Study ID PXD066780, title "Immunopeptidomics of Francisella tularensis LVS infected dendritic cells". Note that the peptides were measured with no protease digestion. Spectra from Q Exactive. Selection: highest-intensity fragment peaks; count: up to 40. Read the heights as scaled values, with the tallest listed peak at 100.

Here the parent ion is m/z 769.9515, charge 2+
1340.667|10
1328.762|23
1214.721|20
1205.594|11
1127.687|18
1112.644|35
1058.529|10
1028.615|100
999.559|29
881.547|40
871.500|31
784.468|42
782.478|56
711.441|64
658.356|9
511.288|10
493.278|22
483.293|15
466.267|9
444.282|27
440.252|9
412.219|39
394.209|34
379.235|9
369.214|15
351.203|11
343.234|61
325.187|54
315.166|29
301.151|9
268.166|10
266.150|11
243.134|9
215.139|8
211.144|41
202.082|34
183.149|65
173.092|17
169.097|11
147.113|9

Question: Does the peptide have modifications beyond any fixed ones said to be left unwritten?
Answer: No, none to report.

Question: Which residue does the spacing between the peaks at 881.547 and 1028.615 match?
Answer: That is a gap of 147.068, so it matches phenylalanine (F) (residue mass 147.068).

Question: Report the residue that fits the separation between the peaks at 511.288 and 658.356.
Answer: That is a gap of 147.068, so it matches phenylalanine (F) (residue mass 147.068).

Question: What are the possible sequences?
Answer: PLNSVFVAPAVTPVK
Assignment confidence: very high

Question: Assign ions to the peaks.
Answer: y1 147.113, internal AP 169.097, a2 183.149, internal NS 202.082, b2 211.144, internal VAP 268.166, internal NSV 301.151, internal LNS 315.166, b3 325.187, y3 343.234, internal PAVT 369.214, b4-H2O 394.209, b4 412.219, y4 444.282, internal PAVTP 466.267, a5 483.293, b5-H2O 493.278, b5 511.288, b6 658.356, y7 711.441, y8 782.478, y9 881.547, y10 1028.615, y11 1127.687, y12 1214.721, y13 1328.762

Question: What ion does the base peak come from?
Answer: Peak at m/z 1028.615, assigned y10: the last 10 residues (FVAPAVTPVK), charge 1+.

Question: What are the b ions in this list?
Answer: b2, b3, b4, b5 and b6.

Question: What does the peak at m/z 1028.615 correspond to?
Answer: The m/z 1028.615 peak is y10, meaning the last 10 residues (FVAPAVTPVK), charge 1+.

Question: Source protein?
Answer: Cyclic GMP-AMP phosphodiesterase SMPDL3A (Smpdl3a, P70158, Mus musculus), residues 306 to 320.